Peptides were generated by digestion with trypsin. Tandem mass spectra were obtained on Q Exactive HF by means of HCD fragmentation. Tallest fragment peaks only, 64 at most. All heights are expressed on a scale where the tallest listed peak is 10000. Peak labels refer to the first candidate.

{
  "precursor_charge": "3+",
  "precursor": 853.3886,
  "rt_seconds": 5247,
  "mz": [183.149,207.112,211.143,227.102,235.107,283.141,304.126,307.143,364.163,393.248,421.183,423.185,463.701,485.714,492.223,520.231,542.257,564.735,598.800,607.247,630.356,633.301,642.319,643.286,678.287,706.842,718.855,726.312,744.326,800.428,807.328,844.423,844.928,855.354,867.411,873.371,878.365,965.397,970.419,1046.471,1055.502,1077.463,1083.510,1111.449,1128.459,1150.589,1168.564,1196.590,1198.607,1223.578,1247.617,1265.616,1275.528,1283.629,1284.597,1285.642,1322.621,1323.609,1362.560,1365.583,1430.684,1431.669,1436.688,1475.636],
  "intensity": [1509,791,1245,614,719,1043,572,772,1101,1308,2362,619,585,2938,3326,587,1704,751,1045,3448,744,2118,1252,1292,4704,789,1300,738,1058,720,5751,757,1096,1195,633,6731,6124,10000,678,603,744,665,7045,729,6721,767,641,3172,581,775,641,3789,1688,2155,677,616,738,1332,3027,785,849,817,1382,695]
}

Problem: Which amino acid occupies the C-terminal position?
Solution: Lysine (K)

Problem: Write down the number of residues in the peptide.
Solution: 23 residues long.

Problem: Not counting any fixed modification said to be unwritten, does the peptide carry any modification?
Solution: Yes. Modification(s): carbamidomethylation on C22.

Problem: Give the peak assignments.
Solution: 307.143 = y2; 364.163 = y3; 421.183 = y4; 492.223 = y5; 607.247 = y6; 304.126 = y6 2+; 678.287 = y7; 807.328 = y8; 878.365 = y9; 965.397 = y10; 1128.459 = y11; 564.735 = y11 2+; 1275.528 = y12; 1362.560 = y13; 1475.636 = y14; 643.286 = b5; 744.326 = b6; 873.371 = b7; 970.419 = b8; 485.714 = b8 2+; 1083.510 = b9; 542.257 = b9 2+; 1196.590 = b10; 598.800 = b10 2+; 1283.629 = b11; 642.319 = b11 2+; 1430.684 = b12; 726.312 = b6-H2O; 855.354 = b7-H2O; 1265.616 = b11-H2O; 633.301 = b11-H2O 2+; 706.842 = b12-H2O 2+; 867.411 = b15-H2O 2+; 183.149 = PL-CO internal; 207.112 = SF-CO internal; 211.143 = PL internal; 227.102 = EP internal; 235.107 = SF internal

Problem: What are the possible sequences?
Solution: VYHDQTEPLISFYSAEADAGGC[+57.0215]K (confidence 0.99)

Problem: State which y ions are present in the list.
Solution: y2, y3, y4, y5, y6, y7, y8, y9, y10, y11, y12, y13 and y14.

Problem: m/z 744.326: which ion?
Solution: The ion b6 accounts for m/z 744.326: the first 6 residues (VYHDQT), charge 1+.